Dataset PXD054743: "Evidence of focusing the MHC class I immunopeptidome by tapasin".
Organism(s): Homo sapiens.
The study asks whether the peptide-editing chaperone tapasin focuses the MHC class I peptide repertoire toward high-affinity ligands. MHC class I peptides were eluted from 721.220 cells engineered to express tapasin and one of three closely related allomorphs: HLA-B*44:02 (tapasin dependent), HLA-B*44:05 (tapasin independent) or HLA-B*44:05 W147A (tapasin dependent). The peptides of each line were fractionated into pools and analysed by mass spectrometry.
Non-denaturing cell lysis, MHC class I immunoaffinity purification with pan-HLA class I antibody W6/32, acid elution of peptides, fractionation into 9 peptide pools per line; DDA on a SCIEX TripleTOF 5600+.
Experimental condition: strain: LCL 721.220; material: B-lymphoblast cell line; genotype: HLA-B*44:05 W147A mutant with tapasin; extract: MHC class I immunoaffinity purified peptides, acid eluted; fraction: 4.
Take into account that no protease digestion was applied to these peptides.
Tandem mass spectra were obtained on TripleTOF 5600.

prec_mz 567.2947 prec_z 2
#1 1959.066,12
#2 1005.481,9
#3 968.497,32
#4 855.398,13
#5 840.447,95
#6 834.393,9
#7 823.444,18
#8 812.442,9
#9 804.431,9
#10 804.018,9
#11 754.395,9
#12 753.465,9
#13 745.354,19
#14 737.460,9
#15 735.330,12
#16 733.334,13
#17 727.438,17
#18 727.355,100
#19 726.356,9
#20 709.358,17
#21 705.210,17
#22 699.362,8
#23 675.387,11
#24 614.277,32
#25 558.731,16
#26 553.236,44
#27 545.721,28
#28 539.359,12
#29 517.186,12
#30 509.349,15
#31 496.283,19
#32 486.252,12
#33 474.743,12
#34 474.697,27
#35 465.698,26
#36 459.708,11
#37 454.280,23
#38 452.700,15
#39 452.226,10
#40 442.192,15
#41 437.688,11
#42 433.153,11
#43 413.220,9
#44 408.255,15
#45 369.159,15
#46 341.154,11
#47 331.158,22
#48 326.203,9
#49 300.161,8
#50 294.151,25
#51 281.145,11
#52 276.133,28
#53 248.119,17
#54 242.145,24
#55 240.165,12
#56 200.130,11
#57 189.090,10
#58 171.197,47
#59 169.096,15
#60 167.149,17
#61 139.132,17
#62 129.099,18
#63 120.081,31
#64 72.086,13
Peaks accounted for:
294.15: y2 +QF
1005.48: y9
614.28: b6
727.36: b7 +L
840.45: b8 +L
968.50: b9 +Q
276.13: y2-H2O
442.19: b4-H2O
709.36: b7-H2O
699.36: a7
812.44: a8
120.08: imm F
Proposed peptide: KEDSPGLLQF (confidence 0.99)
Modifications: none | Theoretical neutral mass: 1132.5764 Da | Matched intensity: 34% | Cleavages seen: 5 of 9 | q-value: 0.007 | Source protein: Mediator of RNA polymerase II transcription subunit 1 (MED1, Q15648) | Position in protein: 431-440 | Measured neutral mass: 1132.575 Da